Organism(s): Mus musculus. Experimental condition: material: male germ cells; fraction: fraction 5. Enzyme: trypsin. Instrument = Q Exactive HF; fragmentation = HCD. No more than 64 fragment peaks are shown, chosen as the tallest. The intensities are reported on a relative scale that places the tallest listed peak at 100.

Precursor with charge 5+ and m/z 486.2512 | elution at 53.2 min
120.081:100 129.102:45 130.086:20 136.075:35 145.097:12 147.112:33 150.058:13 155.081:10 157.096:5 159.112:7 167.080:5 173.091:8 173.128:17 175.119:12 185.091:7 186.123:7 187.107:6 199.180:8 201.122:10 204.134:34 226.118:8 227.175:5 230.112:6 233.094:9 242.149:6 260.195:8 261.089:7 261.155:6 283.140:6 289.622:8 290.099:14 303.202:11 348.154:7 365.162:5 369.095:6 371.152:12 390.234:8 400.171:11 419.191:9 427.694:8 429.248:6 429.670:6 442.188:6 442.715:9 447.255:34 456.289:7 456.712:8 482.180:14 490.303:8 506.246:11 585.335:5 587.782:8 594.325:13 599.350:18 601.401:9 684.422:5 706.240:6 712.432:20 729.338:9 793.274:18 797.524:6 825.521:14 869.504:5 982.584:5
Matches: {"MEKGEHSIVYLKPSYAFGSVGK": 0.99}
Modifications: none
Formula: C111H171N27O32S
From protein: Peptidyl-prolyl cis-trans isomerase FKBP4 (Fkbp4, P30416)
Protein positions: 211-232
Organism: Mus musculus
Residues whose order the peaks leave open: M1-E2, K3-S7, L11-A16
Explained peaks: Imm-F = 120.081 | y1-H2O+ = 129.102 | y1-NH3+ = 130.086 | Imm-Y = 136.075 | y1+ = 147.112 | int. VG = 157.096 | int. PS-H2O = 167.080 | int. SI-CO = 173.128 | int. PS = 185.091 | y2-H2O+ = 186.123 | y2-NH3+ = 187.107 | int. SI = 201.122 | y2+ = 204.134 | a2+ = 233.094 | b2+ = 261.089 | y3+ = 303.202 | int. PSY = 348.154 | y4+ = 390.234 | b7++ = 400.171 | int. PSYA = 419.191 | y5-H2O+ = 429.248 | y5+ = 447.255 | b8++ = 456.712 | b9++ = 506.246 | b10++ = 587.782 | y6+ = 594.325